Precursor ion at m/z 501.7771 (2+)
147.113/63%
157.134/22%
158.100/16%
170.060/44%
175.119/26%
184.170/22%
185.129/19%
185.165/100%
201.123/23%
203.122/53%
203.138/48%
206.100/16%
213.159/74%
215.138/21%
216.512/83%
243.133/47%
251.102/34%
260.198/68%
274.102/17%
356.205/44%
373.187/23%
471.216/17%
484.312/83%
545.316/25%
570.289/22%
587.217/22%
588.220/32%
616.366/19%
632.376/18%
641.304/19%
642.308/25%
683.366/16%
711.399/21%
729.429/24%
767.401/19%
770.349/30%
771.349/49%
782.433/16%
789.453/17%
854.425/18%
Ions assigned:
| m/z | ion |
|---|---|
| 147.113 | y1 |
| 260.198 | y2 |
| 274.102 | b3 |
| 616.366 | y5 |
Shortlist:
1. TGDILQDLK, 90%
Calculated mass: 1001.5393 Da
Backbone bonds with an ion: 4 of 8
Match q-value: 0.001
From protein: DNA 3'-5' helicase (WRN, A0AAA9SD97)
Position in protein: 714-722
Organism: Bos taurus
Precursor neutral mass: 1001.540 Da

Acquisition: Taxon: Bos taurus. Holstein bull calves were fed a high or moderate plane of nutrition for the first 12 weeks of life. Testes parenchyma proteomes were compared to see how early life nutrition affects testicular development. Conditions of this sample: material: testes parenchyma. Cleaved with trypsin. Spectra were recorded on Q Exactive using HCD fragmentation.